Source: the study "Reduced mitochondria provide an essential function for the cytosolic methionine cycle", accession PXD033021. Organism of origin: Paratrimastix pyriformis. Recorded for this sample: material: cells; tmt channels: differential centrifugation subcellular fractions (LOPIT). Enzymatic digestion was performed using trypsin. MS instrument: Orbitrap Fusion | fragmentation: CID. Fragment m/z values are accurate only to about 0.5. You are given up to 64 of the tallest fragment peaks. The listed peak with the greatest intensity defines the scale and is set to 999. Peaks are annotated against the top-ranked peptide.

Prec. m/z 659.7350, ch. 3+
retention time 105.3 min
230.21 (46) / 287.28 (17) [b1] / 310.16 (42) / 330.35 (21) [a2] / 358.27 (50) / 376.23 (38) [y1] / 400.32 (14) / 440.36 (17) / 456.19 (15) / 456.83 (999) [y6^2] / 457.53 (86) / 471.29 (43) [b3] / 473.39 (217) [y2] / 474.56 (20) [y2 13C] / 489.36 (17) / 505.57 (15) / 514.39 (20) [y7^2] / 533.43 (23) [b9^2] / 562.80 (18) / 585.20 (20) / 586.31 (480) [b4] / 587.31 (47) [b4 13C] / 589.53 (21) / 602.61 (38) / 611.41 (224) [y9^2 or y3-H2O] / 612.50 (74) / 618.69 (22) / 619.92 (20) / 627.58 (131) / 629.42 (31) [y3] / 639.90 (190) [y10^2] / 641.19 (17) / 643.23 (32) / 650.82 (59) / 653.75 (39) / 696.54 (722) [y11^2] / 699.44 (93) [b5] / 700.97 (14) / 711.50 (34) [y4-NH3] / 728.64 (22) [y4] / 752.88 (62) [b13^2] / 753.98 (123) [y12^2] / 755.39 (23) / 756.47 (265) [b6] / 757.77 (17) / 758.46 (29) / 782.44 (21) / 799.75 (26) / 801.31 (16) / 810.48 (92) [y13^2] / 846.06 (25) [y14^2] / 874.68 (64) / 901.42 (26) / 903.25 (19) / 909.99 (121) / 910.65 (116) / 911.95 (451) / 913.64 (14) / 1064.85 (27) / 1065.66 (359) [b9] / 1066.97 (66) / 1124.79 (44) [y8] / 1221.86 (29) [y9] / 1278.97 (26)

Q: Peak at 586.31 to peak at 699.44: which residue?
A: Subtraction gives 113.13, which matches the residue mass of leucine or isoleucine (L/I) (113.08).

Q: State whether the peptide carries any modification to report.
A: Reportable modification: yes; a TMT 6/10/11-plex tag on the N-terminus and a TMT 6/10/11-plex tag on K15.

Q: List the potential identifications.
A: [+229.1629]-GALDLGPPDLAVRPK[+229.1629]
Estimated probability: 99%

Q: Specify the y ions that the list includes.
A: y1, y2, y3, y4, y6, y7, y8, y9, y10, y11, y12, y13 and y14.

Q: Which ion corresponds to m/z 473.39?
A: m/z 473.39, ion y2, the last 2 residues (PK), charge 1+.

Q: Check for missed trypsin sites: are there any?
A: No missed cleavages.